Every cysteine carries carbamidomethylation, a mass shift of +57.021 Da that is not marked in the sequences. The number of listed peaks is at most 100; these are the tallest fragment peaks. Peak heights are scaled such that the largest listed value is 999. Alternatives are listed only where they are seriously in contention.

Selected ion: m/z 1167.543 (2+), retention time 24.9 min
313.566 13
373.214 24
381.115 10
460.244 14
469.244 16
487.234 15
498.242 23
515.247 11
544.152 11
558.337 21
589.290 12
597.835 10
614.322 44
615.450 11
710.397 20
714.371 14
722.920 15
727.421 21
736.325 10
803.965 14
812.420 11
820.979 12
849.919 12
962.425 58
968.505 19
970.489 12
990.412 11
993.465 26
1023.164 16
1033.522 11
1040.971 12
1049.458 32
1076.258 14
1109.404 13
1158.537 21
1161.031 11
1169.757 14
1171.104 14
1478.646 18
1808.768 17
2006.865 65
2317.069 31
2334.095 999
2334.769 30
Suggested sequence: AAGDTVVIENSDISPEM(+15.99)ESPEK
Estimated probability: 90%
Theoretical neutral mass: 2333.0581 Da
Intensity explained: 69%
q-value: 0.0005
From protein: Kinectin (Ktn1, Q61595)
Position in protein: 1277-1298
Organism: Mus musculus
Neutral mass: 2333.071 Da
Order not fixed by the main ion series: A1-V6, I8-E9, S11-I13, P15-E16, P20-K22
What each peak is: 373.214: y3, 460.244: y4, 515.247: b6, 589.290: y5, 614.322: b7, 736.325: y6, 962.425: y8, 970.489: b10, 1049.458: y9, 1158.537: prec-H2O(2+), 1478.646: y13, 2334.095: prec

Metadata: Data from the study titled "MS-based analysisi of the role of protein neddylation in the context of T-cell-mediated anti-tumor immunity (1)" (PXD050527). The biological material was derived from Mus musculus. Sample details: extract: SDS-PAGE lane, in-gel tryptic digest. Digested with trypsin. The instrument in this experiment was timsTOF Pro.